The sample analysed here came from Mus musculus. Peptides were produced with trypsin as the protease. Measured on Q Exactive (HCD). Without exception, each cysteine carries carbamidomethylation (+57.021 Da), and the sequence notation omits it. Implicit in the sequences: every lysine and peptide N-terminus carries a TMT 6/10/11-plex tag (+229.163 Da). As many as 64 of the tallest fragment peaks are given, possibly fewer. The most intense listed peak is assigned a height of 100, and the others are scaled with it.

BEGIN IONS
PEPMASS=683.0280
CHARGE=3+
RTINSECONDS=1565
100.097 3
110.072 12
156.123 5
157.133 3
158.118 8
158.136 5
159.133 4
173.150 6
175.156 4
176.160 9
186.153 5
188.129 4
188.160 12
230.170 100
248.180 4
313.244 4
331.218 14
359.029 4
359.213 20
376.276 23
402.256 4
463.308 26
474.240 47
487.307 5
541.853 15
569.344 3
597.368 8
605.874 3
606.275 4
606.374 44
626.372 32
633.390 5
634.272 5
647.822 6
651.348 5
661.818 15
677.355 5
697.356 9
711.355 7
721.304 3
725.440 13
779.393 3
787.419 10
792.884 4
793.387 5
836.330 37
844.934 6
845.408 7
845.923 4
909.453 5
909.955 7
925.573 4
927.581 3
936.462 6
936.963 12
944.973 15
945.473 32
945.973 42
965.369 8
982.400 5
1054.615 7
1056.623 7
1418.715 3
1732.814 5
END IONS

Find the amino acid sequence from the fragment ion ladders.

Precursor at m/z 683.0280 and 3+, hence neutral mass 2046.062 Da.

y ladder, read from the C-terminal end, beginning with water plus a proton (19.018):
y1 376.276: +357.258 = K(+229.16)
y2 463.308: +87.032 = S
y3 626.372: +163.064 = Y
y4 725.440: +99.068 = V
Difference between MH+ and the last y ion: 1321.63 = an unassigned stretch

b series (read from the N-terminus; start 1.007, a proton):
b1 359.213: +358.206 = E with the terminal +229.16
b2 474.240: +115.027 = D
b3 634.272: +160.032 = C(+57.02)
b4 721.304: +87.032 = S
b5 836.330: +115.026 = D
b6 965.369: +129.039 = E

Given the precursor mass, the b ion at 965.369 and the y ion at 725.440 break bonds that are 357.27 apart: K(+229.16)

The peptide matched here is EDCSDEKVYSK; its mass is calculated as 2046.055 Da.

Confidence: firm, 99%
Peak annotations: intact tag at 230.17, a1 at 331.22, b1 at 359.21, y1 at 376.28, y2 at 463.31, b2 at 474.24, int. EK at 487.31, y5^2 at 541.85, y6-H2O^2 at 597.37, a3 at 606.28, y6^2 at 606.37, y3 at 626.37, b3 at 634.27, b7^2 at 661.82, p-NH3^3 at 677.36, b8^2 at 711.36, b4 at 721.30, y4 at 725.44, y9^2 at 787.42, b9^2 at 792.88, b9^2+i at 793.39, b5 at 836.33, y10^2 at 844.93, b6 at 965.37